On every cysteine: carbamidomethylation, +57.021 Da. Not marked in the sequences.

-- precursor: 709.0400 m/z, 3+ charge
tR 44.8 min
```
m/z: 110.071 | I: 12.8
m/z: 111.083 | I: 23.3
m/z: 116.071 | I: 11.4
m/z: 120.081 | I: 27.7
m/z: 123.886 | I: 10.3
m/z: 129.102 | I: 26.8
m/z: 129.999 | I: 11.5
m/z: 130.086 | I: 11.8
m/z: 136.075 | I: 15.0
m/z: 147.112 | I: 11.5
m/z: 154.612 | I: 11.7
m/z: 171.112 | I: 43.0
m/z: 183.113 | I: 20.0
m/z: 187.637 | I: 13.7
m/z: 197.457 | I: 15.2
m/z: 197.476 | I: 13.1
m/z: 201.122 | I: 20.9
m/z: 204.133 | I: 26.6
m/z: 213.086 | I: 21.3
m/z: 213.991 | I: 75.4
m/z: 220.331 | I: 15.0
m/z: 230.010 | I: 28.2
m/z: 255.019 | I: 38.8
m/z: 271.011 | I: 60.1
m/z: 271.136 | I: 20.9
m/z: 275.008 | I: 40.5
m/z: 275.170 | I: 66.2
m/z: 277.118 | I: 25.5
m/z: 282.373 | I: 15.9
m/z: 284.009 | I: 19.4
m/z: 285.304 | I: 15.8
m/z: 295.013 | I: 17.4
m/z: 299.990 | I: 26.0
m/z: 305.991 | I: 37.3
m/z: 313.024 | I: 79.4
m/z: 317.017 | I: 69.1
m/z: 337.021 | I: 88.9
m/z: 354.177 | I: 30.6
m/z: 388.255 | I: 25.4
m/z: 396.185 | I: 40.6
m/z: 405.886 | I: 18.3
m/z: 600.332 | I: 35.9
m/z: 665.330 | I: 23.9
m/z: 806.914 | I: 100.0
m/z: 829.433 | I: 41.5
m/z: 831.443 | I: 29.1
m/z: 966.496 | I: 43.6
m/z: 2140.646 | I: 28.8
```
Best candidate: IGANGVAIFESVHGTAPDIAGK with an M+1 precursor 90%
Calculated monoisotopic mass: 2123.1011 Da
Share of listed intensity explained: 34%
Backbone bonds with an ion: 9 of 21
From protein: Isocitrate dehydrogenase [NAD] subunit alpha, mitochondrial (IDH3A, P50213)
Location: 278-299
Annotated peaks:
147.112 y1
204.133 y2
275.170 y3
388.255 y4
600.332 y6
829.433 y9
966.496 y10
806.914 y16++
171.112 b2
129.102 y1-H2O
130.086 y1-NH3
396.185 b5-NH3
110.071 immonium H
120.081 immonium F

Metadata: Sample organism: Homo sapiens. Fragmented using HCD.